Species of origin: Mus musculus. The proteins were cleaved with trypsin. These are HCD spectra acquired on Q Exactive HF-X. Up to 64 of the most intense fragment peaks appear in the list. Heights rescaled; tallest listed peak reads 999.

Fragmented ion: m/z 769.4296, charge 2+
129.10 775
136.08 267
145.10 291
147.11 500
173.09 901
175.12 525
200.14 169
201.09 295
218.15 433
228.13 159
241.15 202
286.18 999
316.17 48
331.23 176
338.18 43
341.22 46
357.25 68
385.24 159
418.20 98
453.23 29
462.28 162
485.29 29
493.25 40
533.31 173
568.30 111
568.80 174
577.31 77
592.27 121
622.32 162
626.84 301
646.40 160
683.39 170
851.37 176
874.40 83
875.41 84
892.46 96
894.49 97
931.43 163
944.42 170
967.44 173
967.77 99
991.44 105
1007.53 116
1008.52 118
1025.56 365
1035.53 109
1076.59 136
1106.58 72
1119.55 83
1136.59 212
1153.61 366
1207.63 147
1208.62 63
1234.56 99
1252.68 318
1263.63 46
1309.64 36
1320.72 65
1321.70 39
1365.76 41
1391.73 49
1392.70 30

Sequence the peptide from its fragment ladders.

Precursor m/z 769.4296 at 2+ works out to 1536.845 Da neutral mass.

y series, read from the C-terminus, beginning at water plus a proton (19.018):
y1 147.11: +128.09 = K
y2 218.15: +71.04 = A
y3 331.23: +113.08 = L/I
y4 462.28: +131.05 = M
y5 533.31: +71.03 = A
y6 646.40: +113.09 = L/I
y? 1025.56: +379.16 = a gap of unknown composition
y? 1153.61: +128.05 = Q
y? 1252.68: +99.07 = V
y? 1365.76: +113.08 = L/I
What remains between the final y ion and the whole peptide (MH+)? 172.09 = a gap consistent with A + T

b ladder, starting at 1.007 for a proton, read from the N-terminus:
b2 173.09: +172.08 = a gap consistent with A + T
b3 286.18: +113.09 = L/I
b4 385.24: +99.06 = V
b? 892.46: +507.22 = a gap of unknown composition
b? 1076.59: +184.13 = a gap consistent with A + L/I
b? 1207.63: +131.04 = M
b? 1320.72: +113.09 = L/I
From the last b ion to the whole peptide (MH+ - H2O): 199.12 = a gap consistent with A + K

Partial sequence: <172.08>LVQ<379.16>LAMLAK. Each L may be isoleucine.

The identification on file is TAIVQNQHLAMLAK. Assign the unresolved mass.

172.08 Da is TA, whose residues add up to 172.085.
379.16 Da is NQH, whose residues add up to 379.160.
The whole peptide comes to 1536.845 Da, against 1536.845 measured.

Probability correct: 99%
Peaks accounted for: 147.11 = y1, 218.15 = y2, 331.23 = y3, 462.28 = y4, 533.31 = y5, 646.40 = y6, 1025.56 = y9, 1153.61 = y10, 577.31 = y10^2+, 1252.68 = y11, 626.84 = y11^2+, 1365.76 = y12, 683.39 = y12^2+, 173.09 = b2, 286.18 = b3, 385.24 = b4, 892.46 = b8, 1076.59 = b10, 1207.63 = b11, 1320.72 = b12, 1391.73 = b13, 129.10 = y1-H2O, 200.14 = y2-H2O, 894.49 = y8-NH3, 1008.52 = y9-NH3, 1136.59 = y10-NH3, 568.80 = y10-NH3^2+, 145.10 = a2, 357.25 = a4, 228.13 = int VQ, 316.17 = int LAM, 341.22 = int IVQ, 453.23 = int HLAM, 493.25 = int NQHL